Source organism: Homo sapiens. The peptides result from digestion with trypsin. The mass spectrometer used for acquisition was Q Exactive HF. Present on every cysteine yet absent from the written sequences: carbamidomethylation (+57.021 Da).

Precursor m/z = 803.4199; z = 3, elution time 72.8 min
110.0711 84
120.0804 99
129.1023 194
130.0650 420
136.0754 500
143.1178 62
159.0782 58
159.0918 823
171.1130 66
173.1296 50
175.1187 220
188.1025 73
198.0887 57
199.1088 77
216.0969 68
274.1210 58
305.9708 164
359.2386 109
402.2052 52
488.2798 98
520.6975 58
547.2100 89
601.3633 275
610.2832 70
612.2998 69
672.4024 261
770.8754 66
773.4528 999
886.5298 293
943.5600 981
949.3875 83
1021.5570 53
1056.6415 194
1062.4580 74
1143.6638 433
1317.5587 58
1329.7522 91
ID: QSAYDSKADIWSLGITAIELAR (0.99)
Modified residues: none; Theoretical neutral mass: 2407.2383 Da; Intensity explained: 78%; Bond coverage: 12 of 21; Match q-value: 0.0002; Protein match: Serine/threonine-protein kinase 24 (STK24, Q9Y6E0); Precursor neutral mass: 2407.238 Da; Stretches of unproven order: Q1-S2, A3-I10, L20-A21
Assignments:
imm(Y) 136.0754
internal-LG-CO 143.1178
imm(W) 159.0918
internal-LG 171.1130
y1 175.1187
a2 188.1025
b2-H2O 198.0887
b2 216.0969
y3 359.2386
y4 488.2798
b5-H2O 547.2100
y5 601.3633
y6 672.4024
y7 773.4528
y8 886.5298
y9 943.5600
b9-NH3 949.3875
y10 1056.6415
b10-NH3 1062.4580
y11 1143.6638
y12 1329.7522